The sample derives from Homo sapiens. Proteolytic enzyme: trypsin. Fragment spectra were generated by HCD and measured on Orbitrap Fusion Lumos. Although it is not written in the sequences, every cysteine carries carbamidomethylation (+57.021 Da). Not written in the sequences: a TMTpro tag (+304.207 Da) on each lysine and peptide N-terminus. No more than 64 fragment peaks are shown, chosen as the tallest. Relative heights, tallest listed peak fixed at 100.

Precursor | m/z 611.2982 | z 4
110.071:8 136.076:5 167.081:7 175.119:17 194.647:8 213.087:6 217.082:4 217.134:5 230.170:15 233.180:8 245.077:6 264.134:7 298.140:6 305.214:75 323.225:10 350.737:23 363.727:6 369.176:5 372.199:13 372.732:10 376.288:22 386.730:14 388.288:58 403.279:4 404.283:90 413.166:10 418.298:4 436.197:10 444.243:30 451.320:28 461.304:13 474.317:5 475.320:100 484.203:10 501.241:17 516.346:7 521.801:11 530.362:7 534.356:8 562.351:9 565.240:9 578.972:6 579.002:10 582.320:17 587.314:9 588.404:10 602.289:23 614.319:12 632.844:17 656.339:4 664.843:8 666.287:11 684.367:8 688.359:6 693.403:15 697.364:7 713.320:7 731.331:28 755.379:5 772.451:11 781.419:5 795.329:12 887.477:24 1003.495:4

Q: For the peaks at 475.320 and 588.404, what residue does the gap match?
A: The difference is 113.084, which corresponds to leucine or isoleucine (L/I), residue mass 113.084.

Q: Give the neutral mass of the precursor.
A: That works out to 2441.164 Da: (m/z − 1.00728) × 4.

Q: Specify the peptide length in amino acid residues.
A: Number of residues: 15.

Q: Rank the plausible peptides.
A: VALS[Phospho]DDETKETENM[Oxidation]R (0.99)

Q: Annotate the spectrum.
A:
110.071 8 n/a
136.076 5 n/a
167.081 7 n/a
175.119 17 y1
194.647 8 n/a
213.087 6 n/a
217.082 4 n/a
217.134 5 n/a
230.170 15 n/a
233.180 8 n/a
245.077 6 n/a
264.134 7 n/a
298.140 6 n/a
305.214 75 whole tag
323.225 10 n/a
350.737 23 n/a
363.727 6 n/a
369.176 5 n/a
372.199 13 y3-CH4SO
372.732 10 n/a
376.288 22 a1
386.730 14 n/a
388.288 58 n/a
403.279 4 n/a
404.283 90 b1
413.166 10 n/a
418.298 4 n/a
436.197 10 y3
444.243 30 n/a
451.320 28 n/a
461.304 13 n/a
474.317 5 n/a
475.320 100 b2
484.203 10 n/a
501.241 17 y4-CH4SO
516.346 7 n/a
521.801 11 n/a
530.362 7 n/a
534.356 8 n/a
562.351 9 n/a
565.240 9 y4
578.972 6 n/a
579.002 10 n/a
582.320 17 y7-CH4SO++
587.314 9 n/a
588.404 10 b3
602.289 23 y5-CH4SO
614.319 12 y7++
632.844 17 y8-CH4SO++
656.339 4 n/a
664.843 8 y8++
666.287 11 y5
684.367 8 n/a
688.359 6 n/a
693.403 15 n/a
697.364 7 n/a
713.320 7 n/a
731.331 28 y6-CH4SO
755.379 5 n/a
772.451 11 b5-H3PO4
781.419 5 n/a
795.329 12 y6
887.477 24 b6-H3PO4
1003.495 4 n/a

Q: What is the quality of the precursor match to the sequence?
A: Calculated m/z: 611.2983; error: -0.2 ppm.

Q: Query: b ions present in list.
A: b1, b2 and b3.